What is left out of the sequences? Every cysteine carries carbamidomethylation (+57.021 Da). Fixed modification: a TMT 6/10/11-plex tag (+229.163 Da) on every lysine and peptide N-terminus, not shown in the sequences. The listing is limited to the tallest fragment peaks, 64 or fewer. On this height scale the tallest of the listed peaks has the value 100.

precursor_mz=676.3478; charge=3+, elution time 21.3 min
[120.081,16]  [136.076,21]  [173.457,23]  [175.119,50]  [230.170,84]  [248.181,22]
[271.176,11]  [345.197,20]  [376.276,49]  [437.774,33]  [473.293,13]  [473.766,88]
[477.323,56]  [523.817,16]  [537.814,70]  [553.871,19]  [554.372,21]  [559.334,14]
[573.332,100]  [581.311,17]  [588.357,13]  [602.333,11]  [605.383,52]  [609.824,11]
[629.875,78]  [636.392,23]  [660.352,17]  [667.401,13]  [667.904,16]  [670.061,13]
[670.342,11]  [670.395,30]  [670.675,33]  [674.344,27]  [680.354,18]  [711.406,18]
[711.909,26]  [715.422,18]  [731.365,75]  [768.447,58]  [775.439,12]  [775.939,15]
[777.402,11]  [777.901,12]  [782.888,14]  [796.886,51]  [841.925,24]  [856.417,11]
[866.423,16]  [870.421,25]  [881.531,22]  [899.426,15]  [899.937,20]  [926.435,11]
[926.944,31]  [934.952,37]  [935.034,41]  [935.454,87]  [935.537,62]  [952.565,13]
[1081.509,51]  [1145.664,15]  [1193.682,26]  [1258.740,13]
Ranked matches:
  DEKDSQGENMFLR (firm)
Elemental formula: C80[13C]8H141N21[15N]2O29S
Precursor error: +1.0 ppm
Matched intensity: 34%
Bond coverage: 10 of 12
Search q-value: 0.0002
Taxon: Homo sapiens
Precursor neutral mass: 2026.022 Da
Residues whose order the peaks leave open: K3-D4, S5-Q6
Fragment annotation: 473.766 b4++, 230.170 intact tag, 731.365 b9++, 796.886 b10++, 1081.509 y9+, 175.119 y1+, 670.675 precursor-NH3+++, 674.344 b8++, 870.421 b11++, 841.925 y12++, 345.197 b1+, 680.354 y5+, 581.311 b6++, 120.081 immonium F, 866.423 y7+, 777.901 y11++ 13C, 602.333 EKD internal, 670.342 precursor-H2O+++, 609.824 b7++, 777.402 y11++, 271.176 y2-NH3+
Another precursor seems to contribute: SKAEAEALYQTK (3+), giving 376.276 y1+, 477.323 y2+, 605.383 y3+, 768.447 y4+, 881.531 y5+, 952.565 y6+, 1145.664 b7+, 1258.740 b8+

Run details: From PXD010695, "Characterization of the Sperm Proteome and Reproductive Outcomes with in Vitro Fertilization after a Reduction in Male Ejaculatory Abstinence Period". Derived from Homo sapiens. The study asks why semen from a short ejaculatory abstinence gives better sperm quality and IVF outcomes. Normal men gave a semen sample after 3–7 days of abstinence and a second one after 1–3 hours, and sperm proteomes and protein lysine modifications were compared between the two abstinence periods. Recorded for this sample: material: sperm from semen; clinical group: normal. Proteins were subjected to digestion with trypsin. MS2 spectra: HCD, acquired on Orbitrap Fusion.